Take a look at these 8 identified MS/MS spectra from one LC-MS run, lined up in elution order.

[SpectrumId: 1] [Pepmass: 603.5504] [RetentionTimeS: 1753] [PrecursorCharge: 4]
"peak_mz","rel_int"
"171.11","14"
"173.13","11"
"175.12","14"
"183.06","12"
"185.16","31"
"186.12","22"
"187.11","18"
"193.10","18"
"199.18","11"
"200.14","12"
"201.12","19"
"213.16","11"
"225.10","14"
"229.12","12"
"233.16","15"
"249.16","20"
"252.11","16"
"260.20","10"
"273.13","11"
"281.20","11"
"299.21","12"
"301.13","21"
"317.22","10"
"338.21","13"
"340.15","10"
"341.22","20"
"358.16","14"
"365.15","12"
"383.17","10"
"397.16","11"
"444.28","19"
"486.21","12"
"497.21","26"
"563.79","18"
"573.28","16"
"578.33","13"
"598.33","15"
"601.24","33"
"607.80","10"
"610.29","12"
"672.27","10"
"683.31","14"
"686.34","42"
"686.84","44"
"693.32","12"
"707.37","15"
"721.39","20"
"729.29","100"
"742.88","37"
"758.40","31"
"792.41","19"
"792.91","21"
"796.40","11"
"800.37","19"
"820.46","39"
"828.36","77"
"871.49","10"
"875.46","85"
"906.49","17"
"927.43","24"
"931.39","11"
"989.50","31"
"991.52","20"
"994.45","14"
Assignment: HYNADAGVVISASHNPAEFNGIK
Conf.: 0.99
What each peak is: 260.20 -> y2 +IK, 317.22 -> y3 +G, 578.33 -> y5 +FN, 707.37 -> y6 +E, 875.46 -> y8 +PA, 989.50 -> y9 +N, 563.79 -> y10(2+) +H, 686.34 -> y13(2+) +SAS, 742.88 -> y14(2+) +I, 792.41 -> y15(2+) +V, 301.13 -> b2 +HY, 486.21 -> b4 +NA, 601.24 -> b5 +D, 672.27 -> b6 +A, 729.29 -> b7 +G, 365.15 -> b7(2+), 828.36 -> b8 +V, 927.43 -> b9 +V, 299.21 -> y3-H2O, 397.16 -> b3-H2O, 273.13 -> a2, 800.37 -> a8, 171.11 -> GI internal, 173.13 -> IS-CO internal, 185.16 -> VI-CO internal, 201.12 -> IS internal, 213.16 -> VI internal, 225.10 -> SH internal, 252.11 -> HN internal, 383.17 -> SASH internal, 686.84 -> y13(2+) isotope, 792.91 -> y15(2+) isotope

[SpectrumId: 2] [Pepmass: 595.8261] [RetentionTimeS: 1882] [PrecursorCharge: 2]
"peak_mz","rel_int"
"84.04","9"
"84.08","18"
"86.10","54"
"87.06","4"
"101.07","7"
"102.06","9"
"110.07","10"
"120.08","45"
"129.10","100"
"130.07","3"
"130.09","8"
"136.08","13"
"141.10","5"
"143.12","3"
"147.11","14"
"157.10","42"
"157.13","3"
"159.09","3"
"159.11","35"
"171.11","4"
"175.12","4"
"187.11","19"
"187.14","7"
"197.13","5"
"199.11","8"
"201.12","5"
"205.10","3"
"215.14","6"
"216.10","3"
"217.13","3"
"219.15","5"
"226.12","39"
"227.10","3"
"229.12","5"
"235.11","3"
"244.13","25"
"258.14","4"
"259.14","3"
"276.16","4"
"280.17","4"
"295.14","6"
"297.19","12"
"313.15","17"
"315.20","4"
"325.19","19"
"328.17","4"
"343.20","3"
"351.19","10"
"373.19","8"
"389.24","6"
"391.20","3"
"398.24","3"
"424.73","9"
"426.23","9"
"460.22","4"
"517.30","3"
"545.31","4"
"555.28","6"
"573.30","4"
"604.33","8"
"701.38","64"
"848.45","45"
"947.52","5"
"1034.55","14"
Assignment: GVSVFPSQIEK
Conf.: 0.99
What each peak is: 147.11 -> y1 +K, 276.16 -> y2 +E, 389.24 -> y3 +I, 517.30 -> y4 +Q, 604.33 -> y5 +S, 701.38 -> y6 +P, 351.19 -> y6(2+), 848.45 -> y7 +F, 424.73 -> y7(2+), 947.52 -> y8 +V, 1034.55 -> y9 +S, 157.10 -> b2 +GV, 244.13 -> b3 +S, 343.20 -> b4 +V, 130.09 -> y1-NH3, 258.14 -> y2-H2O, 226.12 -> b3-H2O, 325.19 -> b4-H2O, 129.10 -> a2, 315.20 -> a4, 159.11 -> VS-CO internal, 187.11 -> VS internal, 216.10 -> SQ internal, 295.14 -> PSQ-H2O internal, 313.15 -> PSQ internal, 426.23 -> PSQI internal, 460.22 -> FPSQ internal, 555.28 -> PSQIE internal, 84.04 -> immonium E-H2O, 84.08 -> immonium K-NH3, 86.10 -> immonium L/I, 101.07 -> immonium Q, 102.06 -> immonium E, 120.08 -> immonium F

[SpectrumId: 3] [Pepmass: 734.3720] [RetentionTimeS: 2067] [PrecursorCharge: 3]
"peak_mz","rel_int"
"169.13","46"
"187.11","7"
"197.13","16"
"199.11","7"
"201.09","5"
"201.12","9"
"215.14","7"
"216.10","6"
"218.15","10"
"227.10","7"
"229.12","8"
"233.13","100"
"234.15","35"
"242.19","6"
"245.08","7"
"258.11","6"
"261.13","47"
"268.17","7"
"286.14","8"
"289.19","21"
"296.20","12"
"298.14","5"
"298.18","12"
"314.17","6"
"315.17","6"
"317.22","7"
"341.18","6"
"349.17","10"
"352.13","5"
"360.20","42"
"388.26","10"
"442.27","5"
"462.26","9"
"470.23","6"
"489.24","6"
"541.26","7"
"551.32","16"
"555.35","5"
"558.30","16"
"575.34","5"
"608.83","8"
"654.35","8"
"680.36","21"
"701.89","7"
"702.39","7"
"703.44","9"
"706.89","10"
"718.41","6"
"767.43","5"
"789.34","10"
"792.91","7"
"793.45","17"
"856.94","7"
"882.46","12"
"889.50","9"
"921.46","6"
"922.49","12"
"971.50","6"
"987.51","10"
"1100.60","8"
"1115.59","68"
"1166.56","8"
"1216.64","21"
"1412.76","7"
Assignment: LKEALYSTEDEELEYVAAK
Conf.: 0.99
What each peak is: 218.15 -> y2 +AK, 289.19 -> y3 +A, 388.26 -> y4 +V, 551.32 -> y5 +Y, 680.36 -> y6 +E, 793.45 -> y7 +L, 922.49 -> y8 +E, 1166.56 -> y10 +DE, 242.19 -> b2 +LK, 442.27 -> b4 +EA, 555.35 -> b5 +L, 718.41 -> b6 +Y, 201.12 -> y2-NH3

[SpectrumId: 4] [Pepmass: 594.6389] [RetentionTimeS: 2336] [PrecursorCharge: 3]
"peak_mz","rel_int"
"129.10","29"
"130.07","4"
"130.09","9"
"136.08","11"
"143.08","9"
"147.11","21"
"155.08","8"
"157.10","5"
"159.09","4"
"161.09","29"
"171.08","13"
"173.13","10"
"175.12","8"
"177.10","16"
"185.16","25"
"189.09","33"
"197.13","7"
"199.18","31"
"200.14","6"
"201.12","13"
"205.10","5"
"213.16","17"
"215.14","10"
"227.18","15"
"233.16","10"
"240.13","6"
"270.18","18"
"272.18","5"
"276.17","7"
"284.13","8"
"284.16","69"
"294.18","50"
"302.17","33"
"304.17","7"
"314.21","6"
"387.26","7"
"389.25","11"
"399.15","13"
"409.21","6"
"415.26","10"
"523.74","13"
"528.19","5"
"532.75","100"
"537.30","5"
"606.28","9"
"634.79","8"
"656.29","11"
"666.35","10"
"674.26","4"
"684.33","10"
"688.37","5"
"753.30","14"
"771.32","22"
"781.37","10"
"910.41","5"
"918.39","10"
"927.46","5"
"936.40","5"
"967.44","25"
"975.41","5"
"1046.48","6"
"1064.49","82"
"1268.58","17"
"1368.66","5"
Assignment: TSLIVGFPGEDEKDFK
Conf.: 0.99
What each peak is: 147.11 -> y1 +K, 294.18 -> y2 +F, 409.21 -> y3 +D, 537.30 -> y4 +K, 666.35 -> y5 +E, 781.37 -> y6 +D, 910.41 -> y7 +E, 967.44 -> y8 +G, 1064.49 -> y9 +P, 532.75 -> y9(2+), 606.28 -> y10(2+) +F, 1268.58 -> y11 +G, 634.79 -> y11(2+), 684.33 -> y12(2+) +V, 189.09 -> b2 +TS, 302.17 -> b3 +L, 415.26 -> b4 +I, 129.10 -> y1-H2O, 130.09 -> y1-NH3, 276.17 -> y2-H2O, 1046.48 -> y9-H2O, 523.74 -> y9-H2O(2+), 171.08 -> b2-H2O, 284.16 -> b3-H2O, 161.09 -> a2, 387.26 -> a4, 155.08 -> PG internal, 157.10 -> VG internal, 173.13 -> SL-CO internal, 177.10 -> GF-CO internal, 185.16 -> IV-CO internal, 199.18 -> LI-CO internal, 201.12 -> SL internal, 205.10 -> GF internal, 213.16 -> IV internal, 227.18 -> LI internal, 270.18 -> IVG internal, 284.13 -> PGE internal, 304.17 -> VGF internal, 314.21 -> SLI internal, 399.15 -> PGED internal, 528.19 -> PGEDE internal, 656.29 -> PGEDEK internal

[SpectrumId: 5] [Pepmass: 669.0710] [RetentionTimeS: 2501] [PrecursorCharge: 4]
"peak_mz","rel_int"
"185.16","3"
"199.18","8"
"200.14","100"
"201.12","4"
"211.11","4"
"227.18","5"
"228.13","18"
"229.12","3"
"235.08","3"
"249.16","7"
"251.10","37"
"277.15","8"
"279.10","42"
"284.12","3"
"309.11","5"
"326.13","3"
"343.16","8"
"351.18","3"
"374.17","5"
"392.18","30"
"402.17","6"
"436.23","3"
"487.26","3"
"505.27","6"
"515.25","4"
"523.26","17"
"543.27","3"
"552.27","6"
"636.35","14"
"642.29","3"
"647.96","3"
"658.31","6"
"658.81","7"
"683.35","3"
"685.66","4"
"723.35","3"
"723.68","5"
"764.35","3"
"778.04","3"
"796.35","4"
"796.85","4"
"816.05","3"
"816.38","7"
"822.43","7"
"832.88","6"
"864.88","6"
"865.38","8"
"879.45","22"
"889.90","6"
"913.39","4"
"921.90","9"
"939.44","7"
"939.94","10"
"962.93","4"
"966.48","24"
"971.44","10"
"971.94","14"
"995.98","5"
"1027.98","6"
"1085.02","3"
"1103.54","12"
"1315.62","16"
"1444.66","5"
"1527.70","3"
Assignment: NIDYLIVNHM[Oxidation]EPDHSGWISNFR
Conf.: 0.99
What each peak is: 436.23 -> y3 +NFR, 523.26 -> y4 +S, 636.35 -> y5 +I, 822.43 -> y6 +W, 879.45 -> y7 +G, 966.48 -> y8 +S, 1103.54 -> y9 +H, 552.27 -> y9(2+), 1315.62 -> y11 +PD, 658.31 -> y11(2+), 1444.66 -> y12 +E, 796.35 -> y13(2+) +M[Oxidation], 864.88 -> y14(2+) +H, 921.90 -> y15(2+) +N, 971.44 -> y16(2+) +V, 647.96 -> y16(3+), 1027.98 -> y17(2+) +I, 685.66 -> y17(3+), 723.35 -> y18(3+) +L, 816.05 -> y20(3+) +DY, 228.13 -> b2 +NI, 343.16 -> b3 +D, 543.27 -> y9-H2O(2+), 1527.70 -> y13-CH4SO, 764.35 -> y13-CH4SO(2+), 832.88 -> y14-CH4SO(2+), 889.90 -> y15-CH4SO(2+), 913.39 -> y15-NH3(2+), 939.44 -> y16-CH4SO(2+), 962.93 -> y16-NH3(2+), 995.98 -> y17-CH4SO(2+), 211.11 -> b2-NH3, 326.13 -> b3-NH3, 200.14 -> a2, 199.18 -> LI-CO internal, 201.12 -> IS internal, 227.18 -> LI internal, 229.12 -> ID internal, 249.16 -> YL-CO internal, 251.10 -> DY-CO internal, 277.15 -> YL internal, 279.10 -> DY internal, 351.18 -> VNH internal, 392.18 -> IDY internal, 505.27 -> IDYL internal, 658.81 -> y11(2+) isotope, 723.68 -> y18(3+) isotope, 796.85 -> y13(2+) isotope, 816.38 -> y20(3+) isotope, 865.38 -> y14(2+) isotope, 939.94 -> y16-CH4SO(2+) isotope, 971.94 -> y16(2+) isotope

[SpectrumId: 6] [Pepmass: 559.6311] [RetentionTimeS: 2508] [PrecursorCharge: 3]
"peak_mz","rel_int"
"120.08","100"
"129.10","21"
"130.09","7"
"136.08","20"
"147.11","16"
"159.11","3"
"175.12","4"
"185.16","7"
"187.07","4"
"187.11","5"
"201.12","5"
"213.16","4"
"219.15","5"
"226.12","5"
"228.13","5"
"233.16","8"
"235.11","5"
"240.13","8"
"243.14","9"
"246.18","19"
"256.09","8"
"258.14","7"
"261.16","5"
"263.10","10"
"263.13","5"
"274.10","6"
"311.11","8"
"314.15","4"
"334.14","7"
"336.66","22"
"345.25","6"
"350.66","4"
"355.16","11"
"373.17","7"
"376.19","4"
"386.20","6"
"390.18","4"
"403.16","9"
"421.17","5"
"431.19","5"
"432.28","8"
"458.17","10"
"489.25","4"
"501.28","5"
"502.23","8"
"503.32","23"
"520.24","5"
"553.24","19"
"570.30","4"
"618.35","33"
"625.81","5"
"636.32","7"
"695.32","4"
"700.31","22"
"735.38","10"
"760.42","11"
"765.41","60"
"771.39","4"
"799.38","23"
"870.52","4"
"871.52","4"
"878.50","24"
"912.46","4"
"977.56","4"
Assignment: NKM[Oxidation]YFVIFDASVVK
Conf.: 0.99
What each peak is: 147.11 -> y1 +K, 246.18 -> y2 +V, 345.25 -> y3 +V, 432.28 -> y4 +S, 503.32 -> y5 +A, 618.35 -> y6 +D, 765.41 -> y7 +F, 878.50 -> y8 +I, 977.56 -> y9 +V, 243.14 -> b2 +NK, 390.18 -> b3 +M[Oxidation], 553.24 -> b4 +Y, 700.31 -> b5 +F, 350.66 -> b5(2+), 799.38 -> b6 +V, 912.46 -> b7 +I, 129.10 -> y1-H2O, 130.09 -> y1-NH3, 226.12 -> b2-NH3, 489.25 -> b4-CH4SO, 636.32 -> b5-CH4SO, 735.38 -> b6-CH4SO, 771.39 -> a6, 159.11 -> SV-CO internal, 185.16 -> VI-CO internal, 187.07 -> DA internal, 187.11 -> SV internal, 213.16 -> VI internal, 233.16 -> IF-CO internal, 235.11 -> FD-CO internal, 240.13 -> ASV-H2O internal, 256.09 -> DAS-H2O internal, 258.14 -> ASV internal, 261.16 -> IF internal, 263.10 -> FD internal, 274.10 -> DAS internal, 311.11 -> M[Oxidation]Y internal, 334.14 -> FDA internal, 373.17 -> DASV internal, 376.19 -> IFD internal, 421.17 -> FDAS internal, 458.17 -> M[Oxidation]YF internal, 120.08 -> immonium F, 136.08 -> immonium Y

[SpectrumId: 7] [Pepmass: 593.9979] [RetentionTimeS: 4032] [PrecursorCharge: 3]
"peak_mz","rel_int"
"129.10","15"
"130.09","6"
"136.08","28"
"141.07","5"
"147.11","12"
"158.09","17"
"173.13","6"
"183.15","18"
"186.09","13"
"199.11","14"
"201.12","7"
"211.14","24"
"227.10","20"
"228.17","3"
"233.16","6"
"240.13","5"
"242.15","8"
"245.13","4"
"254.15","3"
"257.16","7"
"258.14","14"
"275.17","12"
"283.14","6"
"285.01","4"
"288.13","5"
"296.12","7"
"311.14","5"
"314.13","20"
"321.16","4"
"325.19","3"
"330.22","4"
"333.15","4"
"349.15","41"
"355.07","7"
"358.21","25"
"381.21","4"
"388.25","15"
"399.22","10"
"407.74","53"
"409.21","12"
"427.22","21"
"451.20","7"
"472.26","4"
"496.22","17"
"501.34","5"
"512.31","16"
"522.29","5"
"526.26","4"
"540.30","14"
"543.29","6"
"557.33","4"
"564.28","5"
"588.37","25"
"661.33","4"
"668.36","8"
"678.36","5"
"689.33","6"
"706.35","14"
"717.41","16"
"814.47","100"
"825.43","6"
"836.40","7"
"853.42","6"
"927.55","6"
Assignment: NAYFPLFIPESLLQK
Conf.: 0.99
What each peak is: 147.11 -> y1 +K, 275.17 -> y2 +Q, 388.25 -> y3 +L, 501.34 -> y4 +L, 588.37 -> y5 +S, 717.41 -> y6 +E, 814.47 -> y7 +P, 407.74 -> y7(2+), 927.55 -> y8 +I, 186.09 -> b2 +NA, 349.15 -> b3 +Y, 496.22 -> b4 +F, 706.35 -> b6 +PL, 853.42 -> b7 +F, 129.10 -> y1-H2O, 130.09 -> y1-NH3, 257.16 -> y2-H2O, 258.14 -> y2-NH3, 399.22 -> y7-NH3(2+), 689.33 -> b6-NH3, 836.40 -> b7-NH3, 158.09 -> a2, 321.16 -> a3, 678.36 -> a6, 825.43 -> a7, 173.13 -> SL-CO internal, 183.15 -> PL-CO internal, 199.11 -> PE-CO internal, 201.12 -> SL internal, 211.14 -> PL internal, 227.10 -> PE internal, 242.15 -> LQ internal, 245.13 -> FP internal, 283.14 -> YF-CO internal, 296.12 -> PES-H2O internal, 311.14 -> YF internal, 314.13 -> PES internal, 358.21 -> FPL internal, 427.22 -> IPES internal, 540.30 -> PESLL internal, 668.36 -> PESLLQ internal, 136.08 -> immonium Y

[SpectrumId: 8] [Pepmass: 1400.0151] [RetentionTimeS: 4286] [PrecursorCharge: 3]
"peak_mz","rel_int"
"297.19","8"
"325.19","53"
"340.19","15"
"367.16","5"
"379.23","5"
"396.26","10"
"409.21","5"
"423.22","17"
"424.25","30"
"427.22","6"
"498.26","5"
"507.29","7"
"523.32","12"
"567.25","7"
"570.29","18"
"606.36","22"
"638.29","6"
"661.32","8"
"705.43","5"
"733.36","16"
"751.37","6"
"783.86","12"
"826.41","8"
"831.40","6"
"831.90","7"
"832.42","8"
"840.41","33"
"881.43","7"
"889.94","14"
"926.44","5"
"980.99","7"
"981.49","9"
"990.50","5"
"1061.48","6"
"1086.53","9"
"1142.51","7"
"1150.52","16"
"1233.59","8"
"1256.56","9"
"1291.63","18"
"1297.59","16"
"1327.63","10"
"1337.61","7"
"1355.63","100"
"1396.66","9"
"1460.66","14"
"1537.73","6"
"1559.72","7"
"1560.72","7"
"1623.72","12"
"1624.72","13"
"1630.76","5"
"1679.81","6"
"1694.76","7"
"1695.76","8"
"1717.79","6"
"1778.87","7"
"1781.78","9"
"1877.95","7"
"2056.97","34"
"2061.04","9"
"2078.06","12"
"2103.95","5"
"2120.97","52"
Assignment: AM[Oxidation]EGTVLAHTDGGVPNLVVTVPELSAYYFGNM[Oxidation]VYFFEK
Conf.: 0.99
What each peak is: 423.22 -> y3 +FEK, 570.29 -> y4 +F, 733.36 -> y5 +Y, 832.42 -> y6 +V, 1150.52 -> y9 +GNM[Oxidation], 1297.59 -> y10 +F, 1460.66 -> y11 +Y, 1623.72 -> y12 +Y, 1694.76 -> y13 +A, 1781.78 -> y14 +S, 2120.97 -> y17 +PEL, 926.44 -> b9, 1142.51 -> b11 +TD, 1256.56 -> b13 +GG, 1355.63 -> b14 +V, 783.86 -> b16(2+) +PN, 1679.81 -> b17 +L, 840.41 -> b17(2+), 1778.87 -> b18 +V, 889.94 -> b18(2+), 1877.95 -> b19 +V, 2078.06 -> b21 +TV, 1086.53 -> y9-CH4SO, 567.25 -> y9-NH3(2+), 1233.59 -> y10-CH4SO, 1396.66 -> y11-CH4SO, 1559.72 -> y12-CH4SO, 1630.76 -> y13-CH4SO, 1717.79 -> y14-CH4SO, 2056.97 -> y17-CH4SO, 2103.95 -> y17-NH3, 1291.63 -> b14-CH4SO, 1337.61 -> b14-H2O, 831.40 -> b17-H2O(2+), 831.90 -> b17-NH3(2+), 881.43 -> b18-NH3(2+), 980.99 -> b20-H2O(2+), 981.49 -> b20-NH3(2+), 2061.04 -> b21-NH3, 1327.63 -> a14, 325.19 -> PNL internal, 340.19 -> PEL internal, 424.25 -> VPNL internal, 427.22 -> TVPE internal, 498.26 -> PELSA internal, 523.32 -> PNLVV internal, 661.32 -> PELSAY internal, 1560.72 -> y12-CH4SO isotope, 1624.72 -> y12 isotope, 1695.76 -> y13 isotope

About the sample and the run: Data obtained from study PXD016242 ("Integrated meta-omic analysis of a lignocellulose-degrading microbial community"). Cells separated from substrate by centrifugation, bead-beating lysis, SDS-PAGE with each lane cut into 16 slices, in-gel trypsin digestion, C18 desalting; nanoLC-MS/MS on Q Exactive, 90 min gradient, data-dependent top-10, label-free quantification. Experimental condition: organism: SEM1b microbial consortium (Ruminiclostridium thermocellum, Coprothermobacter proteolyticus, Methanothermobacter thermautotrophicus and others); material: cells from culture; medium: spruce cellulose medium; time: 23 h. Digestion: trypsin. How were the spectra acquired? On Q Exactive, using HCD.